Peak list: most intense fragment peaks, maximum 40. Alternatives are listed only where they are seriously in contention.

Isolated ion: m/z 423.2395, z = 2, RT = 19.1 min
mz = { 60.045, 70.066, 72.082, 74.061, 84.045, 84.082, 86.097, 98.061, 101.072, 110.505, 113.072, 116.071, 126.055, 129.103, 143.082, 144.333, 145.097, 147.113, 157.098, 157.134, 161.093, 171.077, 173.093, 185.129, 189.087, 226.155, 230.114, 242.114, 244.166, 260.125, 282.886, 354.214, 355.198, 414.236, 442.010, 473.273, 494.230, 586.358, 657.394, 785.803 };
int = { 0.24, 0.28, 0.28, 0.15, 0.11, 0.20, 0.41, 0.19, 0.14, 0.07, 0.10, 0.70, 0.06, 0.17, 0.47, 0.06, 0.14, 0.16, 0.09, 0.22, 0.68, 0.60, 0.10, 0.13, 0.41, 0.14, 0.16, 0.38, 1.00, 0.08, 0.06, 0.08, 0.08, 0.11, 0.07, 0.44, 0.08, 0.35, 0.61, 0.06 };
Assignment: STAITQPK
Estimated confidence: firm, 99%
Molecular formula: C36H64N10O13
Bond coverage: 5 of 7
Source protein: Periplakin (PPL, A0A671V0I1)
Neutral mass: 844.464 Da
Order taken from the database: S1-T2, T5-Q6
Peak annotations: 60.045 = a1; 70.066 = imm P; 74.061 = imm T; 84.045 = imm Q-NH3; 84.082 = imm K-NH3; 86.097 = imm L/I; 101.072 = imm Q; 129.103 = y1-H2O; 145.097 = internal TA-CO; 147.113 = y1; 157.134 = internal AI-CO; 161.093 = a2; 171.077 = b2-H2O; 173.093 = internal TA; 185.129 = internal AI; 189.087 = b2; 226.155 = y2-H2O; 230.114 = internal TQ; 242.114 = b3-H2O; 244.166 = y2; 260.125 = b3; 354.214 = y3-H2O; 355.198 = b4-H2O; 414.236 = p-H2O++; 473.273 = y4; 586.358 = y5; 657.394 = y6

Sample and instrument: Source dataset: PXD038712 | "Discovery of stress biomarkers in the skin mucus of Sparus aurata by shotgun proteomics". The sample is from Sparus aurata. Recorded for this sample: material: skin mucus; treatment: hypoxia. Proteins were cut into peptides with trypsin. The instrument was Q Exactive.